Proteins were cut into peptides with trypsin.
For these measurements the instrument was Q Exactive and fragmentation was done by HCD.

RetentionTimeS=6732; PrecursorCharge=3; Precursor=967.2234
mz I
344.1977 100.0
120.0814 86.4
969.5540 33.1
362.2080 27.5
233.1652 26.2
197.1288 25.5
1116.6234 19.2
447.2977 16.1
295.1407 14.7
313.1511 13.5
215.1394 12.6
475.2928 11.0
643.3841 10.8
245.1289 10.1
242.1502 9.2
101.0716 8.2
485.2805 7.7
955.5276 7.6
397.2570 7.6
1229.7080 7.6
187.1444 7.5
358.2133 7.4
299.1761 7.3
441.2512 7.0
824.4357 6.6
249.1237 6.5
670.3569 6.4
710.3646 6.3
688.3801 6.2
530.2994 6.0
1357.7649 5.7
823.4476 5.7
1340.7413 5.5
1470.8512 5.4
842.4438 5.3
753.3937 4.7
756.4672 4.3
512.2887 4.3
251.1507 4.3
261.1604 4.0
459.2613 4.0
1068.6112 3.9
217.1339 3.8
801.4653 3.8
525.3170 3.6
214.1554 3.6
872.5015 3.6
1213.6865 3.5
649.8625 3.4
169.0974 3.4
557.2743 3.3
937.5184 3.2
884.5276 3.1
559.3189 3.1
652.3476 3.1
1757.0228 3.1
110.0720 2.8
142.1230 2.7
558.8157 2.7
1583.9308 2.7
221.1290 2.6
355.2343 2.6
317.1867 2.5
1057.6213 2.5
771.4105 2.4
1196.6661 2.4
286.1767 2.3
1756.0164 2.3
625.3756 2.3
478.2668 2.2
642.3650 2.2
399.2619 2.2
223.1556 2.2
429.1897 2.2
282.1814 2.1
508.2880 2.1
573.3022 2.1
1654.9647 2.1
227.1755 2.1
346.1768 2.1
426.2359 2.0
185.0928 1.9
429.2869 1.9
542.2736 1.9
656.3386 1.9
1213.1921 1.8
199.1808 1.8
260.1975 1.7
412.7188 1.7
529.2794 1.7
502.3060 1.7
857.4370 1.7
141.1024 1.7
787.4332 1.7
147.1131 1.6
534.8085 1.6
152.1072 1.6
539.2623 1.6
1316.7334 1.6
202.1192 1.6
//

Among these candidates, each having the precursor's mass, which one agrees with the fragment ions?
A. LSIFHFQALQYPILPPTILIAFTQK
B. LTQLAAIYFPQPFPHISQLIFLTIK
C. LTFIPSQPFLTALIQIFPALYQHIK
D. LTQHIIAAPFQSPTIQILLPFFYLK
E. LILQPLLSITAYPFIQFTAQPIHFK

C, peptide LTFIPSQPFLTALIQIFPALYQHIK. The counts of b and y ions that match are 1 for A, 4 for B, 23 for C, 3 for D and 3 for E.

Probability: 99%
Peaks accounted for:
  101.07 imm. Q
  110.07 imm. H
  120.08 imm. F
  141.10 int PA-CO
  147.11 y1
  169.10 int PA
  185.09 int PS
  187.14 a2
  197.13 b2-H2O
  199.18 int LI-CO
  214.16 int IQ-CO
  215.14 b2
  217.13 int PF-CO
  221.13 int TF-CO
  223.16 int HI-CO
  227.18 int LI
  233.17 int FI-CO
  242.15 int IQ
  245.13 int PF
  249.12 int TF
  251.15 int HI
  260.20 y2
  261.16 int FI
  282.18 int PAL
  286.18 int LTA
  295.14 int PSQ-H2O
  313.15 int PSQ
  344.20 b3-H2O
  355.23 int LIQ
  358.21 int FIP
  362.21 b3
  397.26 y3
  399.26 int LTAL
  426.24 int IPSQ
  429.19 int YQH
  447.30 a4
  459.26 int TFIP
  475.29 b4
  485.28 y8²⁺
  502.31 int IQIF
  508.29 y4-NH3
  525.32 y4
  530.30 int PFLTA
  542.27 int LYQH
  557.27 int PSQPF
  558.82 y9²⁺
  559.32 y9²⁺+i
  573.30 int PALYQ
  643.38 int PFLTAL
  670.36 int PSQPFL
  688.38 y5
  710.36 int PALYQH
  787.43 b7
  801.47 y6
  872.50 y7
  969.55 y8
  1116.62 y9
  1213.19 y21²⁺
  1213.69 y21²⁺+i
  1229.71 y10
  1316.73 b12
  1340.74 y11-NH3
  1357.76 y11
  1470.85 y12
  1583.93 y13
  1654.96 y14
  1756.02 y15
  1757.02 y15+i